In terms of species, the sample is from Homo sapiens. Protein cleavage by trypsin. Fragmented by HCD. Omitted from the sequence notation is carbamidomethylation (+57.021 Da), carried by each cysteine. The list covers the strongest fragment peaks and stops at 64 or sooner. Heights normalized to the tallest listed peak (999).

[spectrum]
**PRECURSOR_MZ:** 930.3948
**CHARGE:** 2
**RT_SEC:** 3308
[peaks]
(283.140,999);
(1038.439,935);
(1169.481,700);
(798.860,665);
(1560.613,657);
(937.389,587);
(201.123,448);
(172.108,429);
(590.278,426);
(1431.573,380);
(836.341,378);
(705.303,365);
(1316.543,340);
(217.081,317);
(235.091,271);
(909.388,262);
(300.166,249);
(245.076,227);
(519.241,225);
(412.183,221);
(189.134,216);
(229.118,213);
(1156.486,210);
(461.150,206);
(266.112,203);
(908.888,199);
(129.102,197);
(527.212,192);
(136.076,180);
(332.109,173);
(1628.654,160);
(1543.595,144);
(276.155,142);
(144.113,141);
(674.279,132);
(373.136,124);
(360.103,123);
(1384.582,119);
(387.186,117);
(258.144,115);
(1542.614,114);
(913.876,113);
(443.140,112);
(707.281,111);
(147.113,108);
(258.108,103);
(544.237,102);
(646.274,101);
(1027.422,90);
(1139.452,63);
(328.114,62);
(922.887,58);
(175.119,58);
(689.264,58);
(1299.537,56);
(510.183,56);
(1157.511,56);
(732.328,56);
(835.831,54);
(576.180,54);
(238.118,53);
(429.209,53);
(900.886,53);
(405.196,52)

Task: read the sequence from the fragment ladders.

In neutral form, the 2+ precursor at m/z 930.3948 has a mass of 1858.775 Da.

Beginning at water plus a proton (19.018), read the y ions from the C-terminus:
y1 147.113: +128.095 = K
y2 276.155: +129.042 = E
y3 405.196: +129.041 = E
y4 519.241: +114.045 = N
y5 590.278: +71.037 = A
y6 705.303: +115.025 = D
y7 836.341: +131.038 = M
y8 937.389: +101.048 = T
y9 1038.439: +101.050 = T
y10 1169.481: +131.042 = M
y11 1316.543: +147.062 = F
y12 1431.573: +115.030 = D
y13 1560.613: +129.040 = E
Delta (MH+ - last y): 299.17 = maybe L/I + W; order not shown

b series, reading in from the N-terminus, initial value a proton (1.007):
b1 172.108: +171.101 = K with the terminal +43.01
b2 300.166: +128.058 = Q
b3 429.209: +129.043 = E
b4 544.237: +115.028 = D

(carb)-KQEDFMTTMDANEEK is the matched peptide, and its calculated mass is 1858.771 Da.

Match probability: 0.99
Explained peaks: 147.113 y1, 276.155 y2, 405.196 y3, 519.241 y4, 590.278 y5, 705.303 y6, 836.341 y7, 937.389 y8, 1038.439 y9, 1169.481 y10, 1316.543 y11, 1431.573 y12, 1560.613 y13, 172.108 b1, 300.166 b2, 429.209 b3, 544.237 b4, 129.102 y1-H2O, 258.144 y2-H2O, 387.186 y3-H2O, 707.281 y12-H2O++, 1542.614 y13-H2O, 1543.595 y13-NH3, 835.831 y14-H2O++, 283.140 b2-NH3, 412.183 b3-NH3, 527.212 b4-NH3, 674.279 b5-NH3, 144.113 a1, 217.081 internal ED-CO, 245.076 internal ED, 258.108 internal QE, 373.136 internal QED